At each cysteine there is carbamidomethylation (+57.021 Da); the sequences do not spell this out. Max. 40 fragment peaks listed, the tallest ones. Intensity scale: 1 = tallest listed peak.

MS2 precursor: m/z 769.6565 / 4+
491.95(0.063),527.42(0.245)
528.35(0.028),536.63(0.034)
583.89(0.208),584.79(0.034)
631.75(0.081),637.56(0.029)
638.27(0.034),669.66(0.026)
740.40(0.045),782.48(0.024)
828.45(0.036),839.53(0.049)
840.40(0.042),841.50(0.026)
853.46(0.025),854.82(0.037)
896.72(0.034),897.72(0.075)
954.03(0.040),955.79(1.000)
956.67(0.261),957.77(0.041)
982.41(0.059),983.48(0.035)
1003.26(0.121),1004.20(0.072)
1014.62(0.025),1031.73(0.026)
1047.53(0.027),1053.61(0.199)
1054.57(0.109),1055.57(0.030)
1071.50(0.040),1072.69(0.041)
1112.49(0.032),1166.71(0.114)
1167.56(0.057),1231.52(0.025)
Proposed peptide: VAVLQGDVAEALPDWEVIVGPTEAMQIPK
Assignment confidence: fairly high, 90%
Chemical formula: C139H223N33O43S; Theoretical neutral mass: 3074.5998 Da; Precursor error: -1.0 ppm; Share of listed intensity explained: 66%; Cleavages seen: 7 of 28; Residues the ladder does not order: V1-V8, P13-V19, P21-K29
Peak annotations: 1014.62 -> y9, 1071.50 -> y10, 955.79 -> y17^2, 1047.53 -> y19^2, 782.48 -> b8, 853.46 -> b9, 982.41 -> b10, 1053.61 -> b11, 1166.71 -> b12, 583.89 -> b12^2, 1031.73 -> b20^2, 527.42 -> b11^2 or y10-H2O^2, 1003.26 -> b19^2 or y18-H2O^2, 983.48 -> b10 13C, 1054.57 -> b11 13C, 1167.56 -> b12 13C

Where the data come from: Taxonomy: Eubacterium limosum. The peptides come from proteins digested with trypsin. Which instrument? Orbitrap Fusion. Fragment m/z values are accurate only to about 0.5.